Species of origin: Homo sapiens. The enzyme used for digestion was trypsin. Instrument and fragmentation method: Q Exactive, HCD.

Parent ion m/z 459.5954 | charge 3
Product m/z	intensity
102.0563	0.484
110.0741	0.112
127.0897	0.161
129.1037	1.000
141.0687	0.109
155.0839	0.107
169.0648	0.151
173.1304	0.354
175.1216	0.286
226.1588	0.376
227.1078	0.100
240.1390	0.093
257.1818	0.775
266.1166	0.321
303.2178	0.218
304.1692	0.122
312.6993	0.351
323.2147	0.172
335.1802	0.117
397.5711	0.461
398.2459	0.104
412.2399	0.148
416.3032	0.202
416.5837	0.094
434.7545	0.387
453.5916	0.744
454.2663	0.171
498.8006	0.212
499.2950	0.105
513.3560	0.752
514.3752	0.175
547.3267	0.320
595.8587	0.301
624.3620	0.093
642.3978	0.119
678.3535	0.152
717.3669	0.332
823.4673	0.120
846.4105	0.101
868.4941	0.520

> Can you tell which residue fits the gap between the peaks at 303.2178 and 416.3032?
The residue mass of leucine or isoleucine (L/I) is 113.0841, which matches the gap of 113.0854.

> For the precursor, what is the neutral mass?
In daltons, 1375.764, from (m/z − 1.00728) × 3.

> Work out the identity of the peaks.
a1 = 102.0563; int GP-CO = 127.0897; int GP = 155.0839; b2-H2O = 169.0648; y1 = 175.1216; int PK = 226.1588; y4^2 = 257.1818; b3-H2O = 266.1166; y2 = 303.2178; y5-H2O^2 = 312.6993; y10^3 = 397.5711; y3 = 416.3032; y7^2 = 434.7545; prec-H2O^3 = 453.5916; y8^2 = 498.8006; y4 = 513.3560; y9^2 = 547.3267; y10^2 = 595.8587; y11^2 = 624.3620; y5 = 642.3978; int PPKPEE = 678.3535; b7-H2O = 717.3669; b8-H2O = 846.4105; y7 = 868.4941

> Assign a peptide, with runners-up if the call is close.
1. EGPPKPEEPLKR, probability 99%